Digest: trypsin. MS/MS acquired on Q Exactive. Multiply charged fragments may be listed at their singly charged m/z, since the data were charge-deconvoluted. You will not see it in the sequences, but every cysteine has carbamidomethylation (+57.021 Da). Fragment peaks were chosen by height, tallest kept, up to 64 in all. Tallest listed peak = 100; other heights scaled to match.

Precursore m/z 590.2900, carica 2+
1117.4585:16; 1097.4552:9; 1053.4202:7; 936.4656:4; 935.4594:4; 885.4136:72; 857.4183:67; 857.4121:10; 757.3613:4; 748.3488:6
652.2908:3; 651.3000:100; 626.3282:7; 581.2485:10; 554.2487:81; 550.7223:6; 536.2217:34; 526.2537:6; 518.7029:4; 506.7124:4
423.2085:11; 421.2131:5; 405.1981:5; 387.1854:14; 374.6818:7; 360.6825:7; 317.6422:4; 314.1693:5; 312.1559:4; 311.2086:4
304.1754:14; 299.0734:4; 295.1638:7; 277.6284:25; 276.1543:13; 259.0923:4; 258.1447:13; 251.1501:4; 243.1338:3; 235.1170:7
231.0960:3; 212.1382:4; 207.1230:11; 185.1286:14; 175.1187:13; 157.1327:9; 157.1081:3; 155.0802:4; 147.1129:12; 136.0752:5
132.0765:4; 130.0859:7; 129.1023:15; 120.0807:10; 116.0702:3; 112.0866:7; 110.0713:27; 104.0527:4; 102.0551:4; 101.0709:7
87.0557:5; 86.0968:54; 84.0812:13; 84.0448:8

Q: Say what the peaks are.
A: 84.0448 (imm. E-H2O), 86.0968 (imm. L/I), 102.0551 (imm. E), 104.0527 (imm. M), 110.0713 (imm. H), 112.0866 (imm. R-NH3), 136.0752 (imm. Y), 207.1230 (PH-CO internal), 235.1170 (PH internal), 251.1501 (HI internal), 276.1543 (b2-H2O), 277.6284 (b4^2), 295.1638 (y2), 317.6422 (b5-NH3^2), 374.6818 (b6^2), 405.1981 (b3-H2O), 423.2085 (b3), 526.2537 (a4), 554.2487 (b4), 626.3282 (y5), 651.3000 (b5), 748.3488 (b6), 757.3613 (y6), 857.4183 (a7), 885.4136 (b7)

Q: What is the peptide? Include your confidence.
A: RHEMPPHIY
P(correct): 0.95
Competing matches: nothing close

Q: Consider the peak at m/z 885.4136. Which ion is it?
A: m/z 885.4136: b7, the first 7 residues (RHEMPPH), charge 1+.

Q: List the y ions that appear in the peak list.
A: y2, y5 and y6.

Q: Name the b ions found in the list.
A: b3, b4, b5, b6 and b7.

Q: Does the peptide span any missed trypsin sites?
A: The enzyme failed to cut after R1, giving a count of 1.